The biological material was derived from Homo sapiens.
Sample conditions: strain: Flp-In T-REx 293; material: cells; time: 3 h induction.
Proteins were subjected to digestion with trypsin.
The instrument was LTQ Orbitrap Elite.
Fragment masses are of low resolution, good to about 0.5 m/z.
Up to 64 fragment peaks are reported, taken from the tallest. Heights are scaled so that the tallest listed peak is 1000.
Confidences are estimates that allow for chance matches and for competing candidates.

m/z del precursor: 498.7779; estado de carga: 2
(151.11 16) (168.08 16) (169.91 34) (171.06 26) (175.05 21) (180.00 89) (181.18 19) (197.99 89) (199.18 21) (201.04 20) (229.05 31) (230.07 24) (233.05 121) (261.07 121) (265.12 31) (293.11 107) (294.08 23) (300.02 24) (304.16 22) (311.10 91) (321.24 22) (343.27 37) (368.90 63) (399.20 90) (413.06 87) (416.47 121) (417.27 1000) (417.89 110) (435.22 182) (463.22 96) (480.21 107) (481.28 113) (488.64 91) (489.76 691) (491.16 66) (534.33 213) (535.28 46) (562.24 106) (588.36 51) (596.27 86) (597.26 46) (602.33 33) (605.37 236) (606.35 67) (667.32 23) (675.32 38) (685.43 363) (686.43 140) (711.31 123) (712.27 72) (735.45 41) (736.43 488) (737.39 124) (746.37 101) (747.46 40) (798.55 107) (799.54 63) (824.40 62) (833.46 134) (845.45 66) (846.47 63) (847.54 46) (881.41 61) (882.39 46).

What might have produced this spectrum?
{"YPMAVGLNK[Label:2H(4)]": 0.99}

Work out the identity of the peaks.
y1 = 151.11 | y2 = 265.12 | y4 = 435.22 | y5 = 534.33 | y6 = 605.37 | y7 = 736.43 | y8 = 833.46 | y8²⁺ = 417.27 | b2 = 261.07 | b4 = 463.22 | b5 = 562.24 | y6-NH3 = 588.36 | a2 = 233.05 | precursor-H2O²⁺ = 489.76 | y5+i = 535.28 | y6+i = 606.35 | y7+i = 737.39

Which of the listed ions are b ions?
b2, b4 and b5.

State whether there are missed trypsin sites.
No.

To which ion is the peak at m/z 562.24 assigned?
For m/z 562.24, the assignment is b5: the first 5 residues (YPMAV), charge 1+.

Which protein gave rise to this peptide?
Large ribosomal subunit protein eL36 (RPL36, Q9Y3U8), residues 5 to 13.